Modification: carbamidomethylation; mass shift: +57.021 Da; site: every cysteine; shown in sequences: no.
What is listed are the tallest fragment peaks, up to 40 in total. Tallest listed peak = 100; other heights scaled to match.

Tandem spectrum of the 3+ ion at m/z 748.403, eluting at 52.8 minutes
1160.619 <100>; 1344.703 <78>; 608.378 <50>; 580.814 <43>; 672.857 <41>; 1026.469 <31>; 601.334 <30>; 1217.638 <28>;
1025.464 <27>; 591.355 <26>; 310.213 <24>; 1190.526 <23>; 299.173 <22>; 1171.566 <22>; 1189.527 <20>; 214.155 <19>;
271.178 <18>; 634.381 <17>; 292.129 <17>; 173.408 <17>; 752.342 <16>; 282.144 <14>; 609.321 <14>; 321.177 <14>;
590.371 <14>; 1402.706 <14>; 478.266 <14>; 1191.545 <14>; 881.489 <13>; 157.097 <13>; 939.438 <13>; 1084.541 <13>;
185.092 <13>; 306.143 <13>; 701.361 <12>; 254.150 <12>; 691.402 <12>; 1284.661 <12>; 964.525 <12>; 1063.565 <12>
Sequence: no reliable match
Neutral mass: 2242.187 Da

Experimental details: Organism(s): Ferrimicrobium acidiphilum DSM 19497. The sample: strain: DSM 19497; material: cells. Enzymatic digestion was performed using trypsin. The fragmentation method was HCD, and the measurements were made on Orbitrap Fusion.